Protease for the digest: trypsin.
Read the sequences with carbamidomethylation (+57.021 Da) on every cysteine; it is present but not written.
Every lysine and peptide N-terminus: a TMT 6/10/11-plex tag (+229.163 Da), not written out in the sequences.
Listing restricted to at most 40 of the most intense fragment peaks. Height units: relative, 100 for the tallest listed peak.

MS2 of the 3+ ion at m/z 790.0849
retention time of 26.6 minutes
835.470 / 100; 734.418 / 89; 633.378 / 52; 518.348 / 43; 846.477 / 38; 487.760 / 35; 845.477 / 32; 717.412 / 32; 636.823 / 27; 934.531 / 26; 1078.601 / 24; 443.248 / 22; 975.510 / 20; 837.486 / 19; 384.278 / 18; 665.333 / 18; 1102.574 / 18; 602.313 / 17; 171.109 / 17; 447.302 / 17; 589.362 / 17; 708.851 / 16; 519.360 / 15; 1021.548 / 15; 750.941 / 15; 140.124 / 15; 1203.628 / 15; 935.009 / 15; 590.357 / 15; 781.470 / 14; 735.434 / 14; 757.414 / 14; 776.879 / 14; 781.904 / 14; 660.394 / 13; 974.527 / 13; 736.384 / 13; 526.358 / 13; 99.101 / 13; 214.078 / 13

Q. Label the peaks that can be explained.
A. 518.348 is y3, 633.378 is y4, 734.418 is y5, 835.470 is y6, 934.531 is y7, 1078.601 is y9, 589.362 is b3, 660.394 is b4, 717.412 is b5, 845.477 is b6, 974.527 is b7, 1102.574 is b9, 1203.628 is b10, 781.470 is b6-CH4SO

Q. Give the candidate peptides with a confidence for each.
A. M[+15.9949]LVAGQEAGTSGSVTTDAKA
Estimated confidence: 0.99

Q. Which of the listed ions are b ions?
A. b3, b4, b5, b6, b7, b9 and b10.

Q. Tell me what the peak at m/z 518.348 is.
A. mz=518.348; ion=y3; description=the last 3 residues (AKA), charge 1+

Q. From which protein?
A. Putative lipid kinase (HaLaN_08498, A0A699Z158, Haematococcus lacustris), residues 182 to 201.